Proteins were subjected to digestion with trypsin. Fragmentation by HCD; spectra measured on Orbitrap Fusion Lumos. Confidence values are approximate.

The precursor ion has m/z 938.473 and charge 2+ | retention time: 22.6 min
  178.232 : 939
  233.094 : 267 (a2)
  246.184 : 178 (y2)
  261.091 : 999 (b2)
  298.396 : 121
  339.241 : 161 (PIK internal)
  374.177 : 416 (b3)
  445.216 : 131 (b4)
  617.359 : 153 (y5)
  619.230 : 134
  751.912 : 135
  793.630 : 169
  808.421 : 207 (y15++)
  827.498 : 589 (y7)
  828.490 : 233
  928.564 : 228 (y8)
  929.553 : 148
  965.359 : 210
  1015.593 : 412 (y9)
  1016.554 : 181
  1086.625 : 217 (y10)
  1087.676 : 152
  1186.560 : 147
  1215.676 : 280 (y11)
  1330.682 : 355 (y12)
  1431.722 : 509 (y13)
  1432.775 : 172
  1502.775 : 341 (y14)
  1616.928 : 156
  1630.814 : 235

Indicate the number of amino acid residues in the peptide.
Its length is 17 residues.

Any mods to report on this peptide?
No.

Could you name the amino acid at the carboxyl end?
Residue: lysine (K).

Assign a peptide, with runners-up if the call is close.
MEIATDEASTPIKQDVK
Assignment confidence: high

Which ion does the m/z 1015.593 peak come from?
The ion y9 accounts for m/z 1015.593: the last 9 residues (STPIKQDVK), charge 1+.

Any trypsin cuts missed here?
Yes, 1: after K13.